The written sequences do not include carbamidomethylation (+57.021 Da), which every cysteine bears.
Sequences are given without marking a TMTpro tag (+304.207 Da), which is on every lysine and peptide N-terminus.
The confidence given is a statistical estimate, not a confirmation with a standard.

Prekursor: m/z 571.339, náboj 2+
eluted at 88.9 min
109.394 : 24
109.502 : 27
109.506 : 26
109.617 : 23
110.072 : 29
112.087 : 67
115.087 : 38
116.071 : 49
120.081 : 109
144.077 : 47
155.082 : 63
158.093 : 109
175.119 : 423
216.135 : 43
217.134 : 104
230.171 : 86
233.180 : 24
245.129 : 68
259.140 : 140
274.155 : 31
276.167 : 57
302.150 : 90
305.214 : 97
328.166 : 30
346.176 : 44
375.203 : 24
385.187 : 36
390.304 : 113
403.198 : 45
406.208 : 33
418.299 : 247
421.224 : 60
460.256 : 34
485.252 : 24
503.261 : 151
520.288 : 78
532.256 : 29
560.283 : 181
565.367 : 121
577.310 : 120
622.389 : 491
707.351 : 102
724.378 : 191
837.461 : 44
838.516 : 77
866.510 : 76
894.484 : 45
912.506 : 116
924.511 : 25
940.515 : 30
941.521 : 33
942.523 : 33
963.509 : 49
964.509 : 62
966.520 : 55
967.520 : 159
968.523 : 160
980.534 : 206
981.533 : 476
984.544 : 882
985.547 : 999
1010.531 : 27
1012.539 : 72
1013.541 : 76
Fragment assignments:
112.087 → Imm-R-NH3
120.081 → Imm-F
158.093 → y1-NH3
175.119 → y1
259.140 → y2-NH3
276.167 → y2
302.150 → FGP internal
305.214 → tag ion
328.166 → PFT-H2O internal
346.176 → PFT internal
390.304 → a1
403.198 → GPFT internal
406.208 → y3-NH3
418.299 → b1
503.261 → y4-NH3
520.288 → y4
560.283 → y5-NH3
565.367 → b2
577.310 → y5
622.389 → b3
707.351 → y6-NH3
724.378 → y6
838.516 → a5
866.510 → b5
ID: LFGPFTR [near certain, 99%]
Modifications: only the fixed ones
Molecular formula: C49[13C]7H85N11[15N]2O12
Calculated monoisotopic mass: 1140.6616 Da
Matched intensity: 42%
Backbone bonds with an ion: 5 of 6
Protein: Cytochrome b-245 light chain (CYBA, P13498)
Residues: 79-85
Organism: Homo sapiens
Observed mass: 1140.663 Da
Residues the ladder does not order: P4-F5

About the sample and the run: Conditions of this sample: organism: Homo sapiens; influenza A virus; strain: A549; material: cells; fraction: F14. Digest: trypsin. Tandem mass spectra were obtained by HCD.